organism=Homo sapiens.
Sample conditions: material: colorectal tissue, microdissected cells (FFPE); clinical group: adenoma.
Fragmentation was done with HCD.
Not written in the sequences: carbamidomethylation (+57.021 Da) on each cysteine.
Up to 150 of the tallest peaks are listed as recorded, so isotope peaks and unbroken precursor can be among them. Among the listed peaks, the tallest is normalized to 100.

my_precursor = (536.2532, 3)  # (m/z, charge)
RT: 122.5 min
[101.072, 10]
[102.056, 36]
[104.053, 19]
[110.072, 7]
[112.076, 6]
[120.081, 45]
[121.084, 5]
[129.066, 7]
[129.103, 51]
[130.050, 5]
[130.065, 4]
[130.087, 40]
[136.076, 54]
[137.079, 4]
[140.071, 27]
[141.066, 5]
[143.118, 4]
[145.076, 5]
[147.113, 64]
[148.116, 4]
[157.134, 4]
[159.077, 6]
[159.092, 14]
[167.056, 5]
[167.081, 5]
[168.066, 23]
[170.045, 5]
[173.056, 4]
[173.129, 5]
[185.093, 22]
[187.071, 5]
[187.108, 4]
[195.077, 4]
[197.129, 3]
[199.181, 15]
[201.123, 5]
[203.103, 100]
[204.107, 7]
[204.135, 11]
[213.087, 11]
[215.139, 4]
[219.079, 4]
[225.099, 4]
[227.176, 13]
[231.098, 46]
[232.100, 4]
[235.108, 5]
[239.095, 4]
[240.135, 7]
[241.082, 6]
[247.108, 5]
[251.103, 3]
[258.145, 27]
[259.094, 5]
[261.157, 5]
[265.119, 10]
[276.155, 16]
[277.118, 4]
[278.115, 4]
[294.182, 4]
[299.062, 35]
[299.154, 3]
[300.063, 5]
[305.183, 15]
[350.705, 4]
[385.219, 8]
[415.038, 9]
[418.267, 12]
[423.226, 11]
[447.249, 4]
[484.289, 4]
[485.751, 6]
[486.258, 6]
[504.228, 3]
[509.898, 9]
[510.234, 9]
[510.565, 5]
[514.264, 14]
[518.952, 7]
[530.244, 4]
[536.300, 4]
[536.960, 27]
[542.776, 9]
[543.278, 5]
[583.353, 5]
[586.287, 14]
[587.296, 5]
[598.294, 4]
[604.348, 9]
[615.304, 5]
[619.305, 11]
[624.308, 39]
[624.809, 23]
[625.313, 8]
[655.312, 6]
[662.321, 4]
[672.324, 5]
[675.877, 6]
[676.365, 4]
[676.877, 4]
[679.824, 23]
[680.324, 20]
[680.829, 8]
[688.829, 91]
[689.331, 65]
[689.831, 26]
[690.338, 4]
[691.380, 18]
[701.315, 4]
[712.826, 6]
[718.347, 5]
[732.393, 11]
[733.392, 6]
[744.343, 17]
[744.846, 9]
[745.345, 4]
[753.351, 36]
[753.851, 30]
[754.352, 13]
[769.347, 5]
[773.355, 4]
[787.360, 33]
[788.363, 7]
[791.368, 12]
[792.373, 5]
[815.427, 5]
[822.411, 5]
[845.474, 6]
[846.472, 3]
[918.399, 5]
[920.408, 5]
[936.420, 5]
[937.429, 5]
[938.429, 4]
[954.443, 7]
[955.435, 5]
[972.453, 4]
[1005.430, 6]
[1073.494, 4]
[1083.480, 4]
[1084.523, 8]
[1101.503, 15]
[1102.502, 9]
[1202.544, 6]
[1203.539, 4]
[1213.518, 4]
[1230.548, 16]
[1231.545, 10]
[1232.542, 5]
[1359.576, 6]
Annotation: y(1) +K (147.11) | y(2) +E (276.16) | y(3) +F (423.23) | y(4) +Y (586.29) | y(5) +D (701.32) | y(7)++ +LR (485.75) | y(8)++ +N (542.78) | y(9)++ +Y (624.31) | y(10)++ +E (688.83) | y(11)++ +E (753.35) | b(2) +TE (231.10) | y(1)-H2O (129.10) | y(1)-NH3 (130.09) | y(2)-H2O (258.15) | y(9)-H2O++ (615.30) | y(10)-H2O++ (679.82) | y(11)-H2O++ (744.34) | b(2)-H2O (213.09) | a(2) (203.10) | p-H2O+++ (530.24) | int. EE-H2O (241.08) | int. EE (259.09) | int. FE (277.12) | int. YN (278.12) | int. LRD (385.22) | imm(E) (102.06) | imm(F) (120.08) | imm(Y) (136.08) | imm(F) iso1 (121.08) | imm(Y) iso1 (137.08) | y(1) iso1 (148.12) | a(2) iso1 (204.11) | b(2) iso1 (232.10) | y(8)++ iso1 (543.28) | y(4) iso1 (587.30) | y(9)++ iso1 (624.81) | y(9)++ iso2 (625.31) | y(10)-H2O++ iso1 (680.32) | y(10)-H2O++ iso2 (680.83) | y(10)++ iso1 (689.33) | y(10)++ iso2 (689.83) | y(10)++ iso3 (690.34) | y(11)-H2O++ iso1 (744.85) | y(11)-H2O++ iso2 (745.35) | y(11)++ iso1 (753.85) | y(11)++ iso2 (754.35)
Assignment: TEEYNLRDYFEK
Confidence: 0.99
Other candidates: none close
Modifications: none; Formula: C72H103N17O25; Intensity explained: 56%; Bonds covered: 10 of 11; Protein's organism: Homo sapiens